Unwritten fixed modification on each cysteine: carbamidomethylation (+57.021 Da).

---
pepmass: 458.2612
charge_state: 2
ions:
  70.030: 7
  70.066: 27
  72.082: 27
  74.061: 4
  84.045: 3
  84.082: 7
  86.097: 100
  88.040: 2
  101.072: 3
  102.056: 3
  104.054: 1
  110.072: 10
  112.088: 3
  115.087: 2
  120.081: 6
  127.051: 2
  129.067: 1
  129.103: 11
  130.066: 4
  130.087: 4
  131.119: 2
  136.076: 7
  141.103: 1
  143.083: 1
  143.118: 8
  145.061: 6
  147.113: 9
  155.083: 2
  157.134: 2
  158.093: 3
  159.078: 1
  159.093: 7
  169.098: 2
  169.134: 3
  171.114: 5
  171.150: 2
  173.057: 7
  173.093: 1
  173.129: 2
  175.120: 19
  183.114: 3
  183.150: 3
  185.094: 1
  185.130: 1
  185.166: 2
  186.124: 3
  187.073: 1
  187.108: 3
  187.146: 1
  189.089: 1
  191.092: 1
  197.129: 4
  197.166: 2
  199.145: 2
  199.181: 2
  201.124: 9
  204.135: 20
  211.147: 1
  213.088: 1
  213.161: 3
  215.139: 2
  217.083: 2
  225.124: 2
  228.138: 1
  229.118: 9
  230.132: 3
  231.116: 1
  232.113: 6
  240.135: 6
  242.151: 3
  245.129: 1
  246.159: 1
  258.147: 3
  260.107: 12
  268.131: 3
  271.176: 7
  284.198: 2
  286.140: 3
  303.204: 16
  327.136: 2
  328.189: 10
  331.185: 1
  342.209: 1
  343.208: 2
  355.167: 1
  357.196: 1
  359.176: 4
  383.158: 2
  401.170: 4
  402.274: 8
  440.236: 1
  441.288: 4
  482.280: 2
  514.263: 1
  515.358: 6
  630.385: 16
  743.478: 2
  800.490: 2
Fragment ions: y1 147.11 | y2 204.14 | y3 303.20 | y4 402.27 | y5 515.36 | y6 630.39 | y8 800.49 | b2 173.06 | b3 286.14 | b4 401.17 | y1-H2O 129.10 | y1-NH3 130.09 | y2-H2O 186.12 | y2-NH3 187.11 | b3-H2O 268.13 | b4-H2O 383.16 | a1 88.04 | a2 145.06 | a3 258.15 | internal GL-CO 143.12 | internal GL 171.11 | internal VV-CO 171.15 | internal IV-CO 185.17 | internal VV 199.15 | internal LD-CO 201.12 | internal IV 213.16 | internal LD 229.12 | internal DIV 328.19 | imm. V 72.08 | imm. K-NH3 84.08 | imm. L/I 86.10
Top candidate: N[Deamidated]GLDIVVGK
Confidence: 99%
Also possible: none in contention
Monoisotopic mass: 914.5073 Da
Matched intensity: 58%
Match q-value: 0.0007
Protein's organism: Streptomyces rimosus

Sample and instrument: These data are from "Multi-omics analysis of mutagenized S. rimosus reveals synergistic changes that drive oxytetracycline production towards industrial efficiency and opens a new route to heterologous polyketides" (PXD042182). Origin (species): Streptomyces rimosus subsp. rimosus. The proteins were cleaved with trypsin. Note that the instrument was Q Exactive HF. Fragment m/z values are singly charged equivalents where a charge could be assigned, and as recorded otherwise.